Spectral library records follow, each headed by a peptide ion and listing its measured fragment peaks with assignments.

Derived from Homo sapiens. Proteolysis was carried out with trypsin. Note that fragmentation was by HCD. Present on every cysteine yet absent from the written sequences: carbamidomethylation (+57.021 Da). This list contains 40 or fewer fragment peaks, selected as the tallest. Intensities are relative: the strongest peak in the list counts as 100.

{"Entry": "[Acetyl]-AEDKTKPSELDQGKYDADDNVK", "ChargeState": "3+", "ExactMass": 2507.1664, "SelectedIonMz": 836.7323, "ms2": [[187.072,14.81,"internal-DA"],[226.119,26.51],[243.135,15.94,"internal-EL"],[244.130,17.07,"internal-DK"],[246.183,14.51,"y2"],[360.225,42.26,"y3"],[373.173,18.73,"internal-EDK"],[475.252,23.32,"y4"],[525.232,19.79],[550.377,15.49],[558.326,17.71],[569.259,17.88,"b5-H2O"],[573.325,14.62],[587.268,42.48,"b5"],[617.256,45.31],[618.284,24.77,"y11-NH3++"],[628.805,36.06,"b11++"],[661.311,51.27,"y6"],[694.848,41.67],[715.366,25.61,"b6"],[717.674,19.80],[739.358,16.82],[744.331,20.40],[776.347,56.40,"y7"],[831.394,15.73],[897.418,40.11,"y16++"],[939.423,100.00,"y8"],[1002.495,24.19],[1003.477,17.46,"y18-NH3++"],[1012.486,24.87],[1067.521,15.05,"y9"],[1100.668,62.06],[1124.520,55.42,"y10"],[1131.564,60.11],[1132.553,44.60],[1133.513,14.48],[1180.535,16.32],[1235.598,18.70],[1236.551,15.88],[1256.607,19.07,"b11"]]}
P(correct): 99%

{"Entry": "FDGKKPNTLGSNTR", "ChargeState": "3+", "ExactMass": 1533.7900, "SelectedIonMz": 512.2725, "ms2": [[110.072,10.30],[115.087,3.70],[120.081,100.00,"imm(F)"],[127.087,4.69],[129.103,59.67],[130.087,2.80],[147.113,3.20],[155.082,3.90],[158.093,2.35,"y1-NH3"],[169.097,2.75],[171.076,2.84],[175.119,8.81,"y1"],[186.124,9.85,"internal-GK"],[187.145,2.73],[191.118,3.57],[212.104,3.10,"internal-PN"],[217.098,12.34],[226.119,3.20],[235.108,11.77,"a2"],[263.103,7.27,"b2"],[283.141,5.77],[301.152,2.46,"internal-DGK"],[382.219,5.80],[429.246,2.55,"internal-DGKK"],[457.253,2.47],[477.244,5.71,"y4"],[534.264,50.15,"y5"],[544.304,2.78],[554.307,3.13],[608.345,2.56,"y11++"],[611.331,3.11],[626.368,3.21],[647.349,12.13,"y6"],[722.364,2.51],[723.379,2.41],[739.447,2.42],[748.397,5.50,"y7"],[862.444,3.08,"y8"],[942.478,3.27],[959.494,35.86,"y9"]]}
P(correct): 99%